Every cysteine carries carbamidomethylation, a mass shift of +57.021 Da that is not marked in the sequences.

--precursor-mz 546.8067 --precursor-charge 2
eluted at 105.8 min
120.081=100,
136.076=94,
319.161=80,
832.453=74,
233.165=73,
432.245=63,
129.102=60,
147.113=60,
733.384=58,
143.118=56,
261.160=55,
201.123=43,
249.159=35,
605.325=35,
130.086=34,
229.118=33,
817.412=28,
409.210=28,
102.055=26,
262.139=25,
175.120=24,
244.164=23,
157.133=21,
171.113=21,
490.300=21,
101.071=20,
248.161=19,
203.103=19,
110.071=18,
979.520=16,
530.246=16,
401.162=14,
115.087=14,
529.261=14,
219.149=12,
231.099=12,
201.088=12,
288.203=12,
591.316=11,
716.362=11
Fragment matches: 175.120 y1 +R; 490.300 y4 +LTT; 605.325 y5 +D; 733.384 y6 +Q; 832.453 y7 +V; 979.520 y8 +F; 261.160 b2 +LF; 716.362 y6-NH3; 233.165 a2; 101.071 Imm-Q; 120.081 Imm-F
Interpretation: LFVQDLTTR
Confidence: 99%
PTMs: none
Molecular formula: C49H81N13O15
Calculated monoisotopic mass: 1091.5975 Da
Precursor error: +1.2 ppm
Explained intensity: 35%
Taxon: Homo sapiens

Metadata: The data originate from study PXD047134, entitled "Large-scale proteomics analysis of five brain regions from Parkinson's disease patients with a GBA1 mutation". Source organism: Homo sapiens. Conditions of this sample: material: brain tissue; clinical group: idiopathic Parkinson's disease. Protein cleavage by trypsin. The measurements used Q Exactive HF as the mass spectrometer and HCD for fragmentation.